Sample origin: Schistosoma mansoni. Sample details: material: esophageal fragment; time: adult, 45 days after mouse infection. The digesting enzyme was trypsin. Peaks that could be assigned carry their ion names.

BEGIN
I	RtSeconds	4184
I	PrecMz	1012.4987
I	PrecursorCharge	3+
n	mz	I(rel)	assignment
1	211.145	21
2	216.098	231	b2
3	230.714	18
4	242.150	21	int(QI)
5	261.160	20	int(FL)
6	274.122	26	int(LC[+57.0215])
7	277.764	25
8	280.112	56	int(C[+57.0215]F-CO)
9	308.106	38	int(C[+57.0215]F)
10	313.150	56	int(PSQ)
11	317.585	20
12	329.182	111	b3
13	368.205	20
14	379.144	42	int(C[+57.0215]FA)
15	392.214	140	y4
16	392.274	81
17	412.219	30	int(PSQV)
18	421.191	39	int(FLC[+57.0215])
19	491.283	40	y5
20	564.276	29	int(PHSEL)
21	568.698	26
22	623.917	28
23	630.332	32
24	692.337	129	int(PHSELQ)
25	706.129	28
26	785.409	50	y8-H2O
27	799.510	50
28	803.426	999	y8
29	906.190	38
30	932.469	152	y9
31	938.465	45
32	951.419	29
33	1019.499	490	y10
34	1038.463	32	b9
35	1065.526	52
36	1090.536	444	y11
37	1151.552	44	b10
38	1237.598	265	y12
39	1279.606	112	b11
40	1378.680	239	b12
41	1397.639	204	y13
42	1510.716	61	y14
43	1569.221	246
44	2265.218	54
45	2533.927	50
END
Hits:
1) SQIMQPHSELQVFLC[+57.0215]FASEPSQVSSAK | 90%
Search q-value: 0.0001
Species: Schistosoma mansoni
Order taken from the database: S1-Q2, M4-E9, P20-Q22, S24-K27